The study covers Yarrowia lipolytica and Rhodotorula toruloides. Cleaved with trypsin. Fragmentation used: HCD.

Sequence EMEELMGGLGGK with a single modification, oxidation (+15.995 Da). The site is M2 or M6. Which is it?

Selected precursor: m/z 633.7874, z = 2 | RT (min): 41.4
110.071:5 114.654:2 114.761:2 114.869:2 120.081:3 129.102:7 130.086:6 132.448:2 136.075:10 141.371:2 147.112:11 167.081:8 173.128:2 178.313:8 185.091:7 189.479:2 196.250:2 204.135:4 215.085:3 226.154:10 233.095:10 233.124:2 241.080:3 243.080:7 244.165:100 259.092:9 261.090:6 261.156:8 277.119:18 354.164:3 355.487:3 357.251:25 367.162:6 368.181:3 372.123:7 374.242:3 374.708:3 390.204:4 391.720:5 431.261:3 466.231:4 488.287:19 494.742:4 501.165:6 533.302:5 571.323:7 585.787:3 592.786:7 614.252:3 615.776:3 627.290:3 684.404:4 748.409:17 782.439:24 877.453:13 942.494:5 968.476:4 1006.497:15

The modification resides on M6; written in full, EMEELM[+15.9949]GGLGGK. ion(s): y8 at 748.409, y9 at 877.453 and y10 at 1006.497 | fits: M6 | does not fit: M2.

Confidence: near certain, 99%
Peak assignments:
488.287  y6
748.409  y8
1006.497  y10
877.453  y9
147.112  y1
233.095  a2
261.156  y3
571.323  y7-CH4SO
129.102  y1-H2O
372.123  b3-H2O
243.080  b2-H2O
261.090  b2
501.165  b4-H2O
130.086  y1-NH3
942.494  y10-CH4SO
494.742  y10-H2O^2+
204.135  y2
684.404  y8-CH4SO
431.261  y5
614.252  b5-H2O
374.708  y8^2+
374.242  y4